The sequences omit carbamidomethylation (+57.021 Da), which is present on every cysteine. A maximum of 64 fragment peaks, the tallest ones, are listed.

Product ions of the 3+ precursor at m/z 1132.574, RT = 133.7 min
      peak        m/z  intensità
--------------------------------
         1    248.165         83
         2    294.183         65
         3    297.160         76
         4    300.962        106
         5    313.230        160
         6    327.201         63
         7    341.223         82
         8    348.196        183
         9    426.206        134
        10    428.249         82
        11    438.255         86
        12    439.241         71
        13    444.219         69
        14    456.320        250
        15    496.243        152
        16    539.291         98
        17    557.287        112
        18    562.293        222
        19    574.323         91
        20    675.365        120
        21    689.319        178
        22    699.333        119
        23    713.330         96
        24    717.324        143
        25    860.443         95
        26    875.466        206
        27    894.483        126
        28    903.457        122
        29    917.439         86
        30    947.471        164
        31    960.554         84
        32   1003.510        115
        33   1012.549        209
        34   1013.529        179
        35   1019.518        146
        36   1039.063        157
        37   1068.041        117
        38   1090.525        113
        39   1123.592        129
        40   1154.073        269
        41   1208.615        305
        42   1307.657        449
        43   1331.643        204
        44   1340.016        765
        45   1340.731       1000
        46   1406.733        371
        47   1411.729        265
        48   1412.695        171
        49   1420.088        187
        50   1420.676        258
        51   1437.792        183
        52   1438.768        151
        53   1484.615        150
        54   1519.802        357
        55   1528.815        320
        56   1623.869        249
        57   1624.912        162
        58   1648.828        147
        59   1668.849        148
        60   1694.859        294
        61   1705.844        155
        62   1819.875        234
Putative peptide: VGALSECPFQGDESIHSAVTNALHSILGEQTK
Conf.: 90%
Not ruled out: none
Elemental formula: C145H231N41O51S
Matched intensity: 20%
From protein: Thrombospondin-3 (THBS3, P49746)
Precursor neutral mass: 3394.700 Da
Peak annotations:
m/z 248.165: y2
m/z 562.293: y5
m/z 675.365: y6
m/z 1012.549: y9
m/z 1411.729: y13
m/z 1068.041: y20^2
m/z 1154.073: y22^2
m/z 1648.828: y31^2
m/z 341.223: b4
m/z 428.249: b5
m/z 557.287: b6
m/z 717.324: b7
m/z 894.483: y17-H2O^2
m/z 1331.643: y25-NH3^2
m/z 539.291: b6-H2O

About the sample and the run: organism=Homo sapiens. Sample conditions: strain: HK-2; material: cells; treatment: sodium oxalate. Protein cleavage by trypsin. Acquired on Q Exactive with HCD.